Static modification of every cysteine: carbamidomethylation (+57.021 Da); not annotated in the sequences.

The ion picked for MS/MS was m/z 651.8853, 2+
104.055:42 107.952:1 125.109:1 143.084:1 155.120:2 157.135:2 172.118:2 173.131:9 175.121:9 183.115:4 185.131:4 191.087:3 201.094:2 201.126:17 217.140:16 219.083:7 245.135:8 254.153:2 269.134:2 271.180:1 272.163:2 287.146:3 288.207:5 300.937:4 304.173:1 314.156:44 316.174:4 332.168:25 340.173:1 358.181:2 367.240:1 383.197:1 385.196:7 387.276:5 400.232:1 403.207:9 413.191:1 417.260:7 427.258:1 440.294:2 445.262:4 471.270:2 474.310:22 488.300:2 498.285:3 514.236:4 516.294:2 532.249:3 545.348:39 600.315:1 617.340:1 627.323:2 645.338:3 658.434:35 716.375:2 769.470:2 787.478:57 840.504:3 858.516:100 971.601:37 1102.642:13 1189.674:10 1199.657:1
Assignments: imm(M) = 104.055 | int LA-CO = 157.135 | a2 = 173.131 | y1 = 175.121 | b2-H2O = 183.115 | int LA = 185.131 | int SM-CO = 191.087 | b2 = 201.126 | int ML-CO = 217.140 | int SM = 219.083 | int ML = 245.135 | int LAS-H2O = 254.153 | y2-NH3 = 271.180 | int LAS = 272.163 | y2 = 288.207 | a3 = 304.173 | b3-H2O = 314.156 | int MLA = 316.174 | b3 = 332.168 | y3 = 387.276 | int SMLA = 403.207 | int LAEL = 427.258 | y4 = 474.310 | a5 = 488.300 | b5-H2O = 498.285 | b5 = 516.294 | y5 = 545.348 | a6 = 617.340 | b6-H2O = 627.323 | b6 = 645.338 | y6 = 658.434 | y7-H2O = 769.470 | y7 = 787.478 | y8-H2O = 840.504 | y8 = 858.516 | y9 = 971.601 | y10 = 1102.642 | y11 = 1189.674
Sequence: LSMLAELASVLR (0.99)
Chemical formula: C57H103N15O17S
Theoretical neutral mass: 1301.7377 Da
Share of listed intensity explained: 90%
Bonds covered: 11 of 11
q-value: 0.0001
Source protein: Glycine--tRNA ligase beta subunit (glyS, A0A1D2LCX4)
Organism: Brochothrix thermosphacta

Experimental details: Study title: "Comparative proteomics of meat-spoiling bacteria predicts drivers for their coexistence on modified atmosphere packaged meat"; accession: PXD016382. The sample: material: bacterial cells; medium: meat simulation medium; time: exponential growth phase. Digestion was done with trypsin. Peptides were fragmented with HCD and the spectra were recorded on Q Exactive HF-X.